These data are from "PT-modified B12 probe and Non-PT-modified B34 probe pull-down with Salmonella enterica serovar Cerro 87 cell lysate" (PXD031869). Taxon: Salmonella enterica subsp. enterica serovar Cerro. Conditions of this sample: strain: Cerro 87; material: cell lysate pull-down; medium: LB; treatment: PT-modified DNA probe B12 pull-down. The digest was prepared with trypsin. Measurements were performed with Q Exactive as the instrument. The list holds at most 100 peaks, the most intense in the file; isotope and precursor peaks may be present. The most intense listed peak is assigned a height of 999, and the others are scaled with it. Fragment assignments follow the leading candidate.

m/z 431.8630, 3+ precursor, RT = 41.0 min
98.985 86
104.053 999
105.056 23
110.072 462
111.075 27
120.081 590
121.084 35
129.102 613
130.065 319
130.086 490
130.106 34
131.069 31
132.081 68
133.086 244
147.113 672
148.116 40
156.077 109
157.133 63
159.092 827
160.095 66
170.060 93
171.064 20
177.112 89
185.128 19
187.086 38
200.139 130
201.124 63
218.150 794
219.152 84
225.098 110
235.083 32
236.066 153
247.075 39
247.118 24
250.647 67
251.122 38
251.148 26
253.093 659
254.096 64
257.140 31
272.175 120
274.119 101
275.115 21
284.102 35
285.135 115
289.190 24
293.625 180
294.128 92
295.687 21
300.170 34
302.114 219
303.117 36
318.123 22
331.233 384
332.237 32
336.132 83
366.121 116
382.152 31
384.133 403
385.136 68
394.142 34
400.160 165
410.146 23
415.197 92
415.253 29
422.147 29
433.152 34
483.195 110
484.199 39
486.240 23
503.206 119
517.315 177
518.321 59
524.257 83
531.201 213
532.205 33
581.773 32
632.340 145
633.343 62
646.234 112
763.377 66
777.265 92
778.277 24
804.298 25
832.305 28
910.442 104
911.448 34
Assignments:
ion	m/z
y1	147.113
y2	218.150
y3	331.233
y4	517.315
y5	632.340
y6	763.377
y7	910.442
y8^2	524.257
y9^2	581.773
b2	247.075
b3	384.133
b4	531.201
b6	777.265
y1-H2O	129.102
y1-NH3	130.086
y2-H2O	200.139
y2-NH3	201.124
y4-NH3^2	250.647
b3-H2O	366.121
a4	503.206
int(LA-CO)	157.133
int(LA)	185.128
int(DH-CO)	225.098
int(DH)	253.093
int(HF-CO)	257.140
int(WL-CO)	272.175
int(DW-CO)	274.119
int(HF)	285.135
int(WL)	300.170
int(DW)	302.114
int(FMD)	394.142
int(DHF)	400.160
int(DWL)	415.197
int(MDW)	433.152
immonium M	104.053
immonium H	110.072
immonium F	120.081
immonium W	159.092
immonium M isotope	105.056
immonium H isotope	111.075
immonium F isotope	121.084
y1-H2O isotope	130.106
y1 isotope	148.116
immonium W isotope	160.095
y2 isotope	219.152
y4-NH3^2 isotope	251.148
int(DH) isotope	254.096
int(DW) isotope	303.117
y3 isotope	332.237
b3 isotope	385.136
y4 isotope	518.321
b4 isotope	532.205
y5 isotope	633.343
y7 isotope	911.448
ID: MDHFMDWLAK
P(correct): 99%
Modifications: none
Molecular formula: C59H84N14O15S2
Calculated mass: 1292.5682 Da
Error: -0.8 ppm
Explained intensity: 82%
Bonds covered: 9 of 9
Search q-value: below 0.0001